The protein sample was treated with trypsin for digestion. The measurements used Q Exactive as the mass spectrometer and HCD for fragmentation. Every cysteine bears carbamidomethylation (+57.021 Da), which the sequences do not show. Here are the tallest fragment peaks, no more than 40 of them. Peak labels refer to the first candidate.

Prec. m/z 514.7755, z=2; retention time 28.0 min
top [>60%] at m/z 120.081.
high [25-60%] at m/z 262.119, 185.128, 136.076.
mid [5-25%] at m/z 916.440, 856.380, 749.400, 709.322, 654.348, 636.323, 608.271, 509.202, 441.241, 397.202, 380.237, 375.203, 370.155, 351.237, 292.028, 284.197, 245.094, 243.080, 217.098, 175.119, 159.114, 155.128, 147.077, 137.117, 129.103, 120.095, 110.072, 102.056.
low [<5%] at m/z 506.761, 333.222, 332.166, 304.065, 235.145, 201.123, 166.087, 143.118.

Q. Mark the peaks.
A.
y_1 +R[Label:13C(6)15N(4)]	185.128
y_2 +R[Label:13C(6)15N(4)]	351.237
y_5 +STD	654.348
y_7^2+ +NI	441.241
b_2 +FN	262.119
b_3 +I	375.203
b_2-NH3	245.094
int. IS	201.123
immonium F	120.081

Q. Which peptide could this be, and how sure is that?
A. FNISTDR[Label:13C(6)15N(4)]R[Label:13C(6)15N(4)] (almost certain, 99%)